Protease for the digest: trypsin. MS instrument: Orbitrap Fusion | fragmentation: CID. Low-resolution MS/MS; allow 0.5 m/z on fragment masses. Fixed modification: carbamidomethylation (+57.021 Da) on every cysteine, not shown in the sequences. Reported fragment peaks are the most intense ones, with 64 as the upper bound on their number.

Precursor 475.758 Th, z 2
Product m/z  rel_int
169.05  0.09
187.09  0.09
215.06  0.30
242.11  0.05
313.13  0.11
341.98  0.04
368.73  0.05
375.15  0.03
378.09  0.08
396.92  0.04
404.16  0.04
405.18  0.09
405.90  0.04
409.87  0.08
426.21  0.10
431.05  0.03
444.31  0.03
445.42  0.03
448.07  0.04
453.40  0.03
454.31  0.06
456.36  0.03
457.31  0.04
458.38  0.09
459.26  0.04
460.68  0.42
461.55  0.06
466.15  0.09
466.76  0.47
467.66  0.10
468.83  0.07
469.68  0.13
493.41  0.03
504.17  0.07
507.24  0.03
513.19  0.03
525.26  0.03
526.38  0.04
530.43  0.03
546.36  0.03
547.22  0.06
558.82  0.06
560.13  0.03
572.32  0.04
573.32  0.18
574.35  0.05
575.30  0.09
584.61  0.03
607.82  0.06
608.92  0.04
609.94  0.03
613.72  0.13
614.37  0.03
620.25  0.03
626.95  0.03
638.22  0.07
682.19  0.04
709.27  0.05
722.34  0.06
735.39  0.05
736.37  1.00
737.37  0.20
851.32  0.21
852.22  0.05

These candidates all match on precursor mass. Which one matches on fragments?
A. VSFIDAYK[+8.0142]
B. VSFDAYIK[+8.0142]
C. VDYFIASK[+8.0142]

Choose C, VDYFIASK[+8.0142]. Ion types: b and y; matched: 4 for A, 4 for B and 12 for C.

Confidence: 99%
Fragment matches:
| m/z | ion |
|---|---|
| 187.09 | a2 |
| 215.06 | b2 |
| 242.11 | y2 |
| 313.13 | y3 |
| 378.09 | b3 |
| 426.21 | y4 |
| 466.76 | p-H2O 2+ |
| 507.24 | b4-H2O |
| 525.26 | b4 |
| 573.32 | y5 |
| 574.35 | y5 13C |
| 620.25 | b5-H2O |
| 638.22 | b5 |
| 709.27 | b6 |
| 736.37 | y6 |
| 737.37 | y6 13C |
| 851.32 | y7 |
| 852.22 | y7 13C |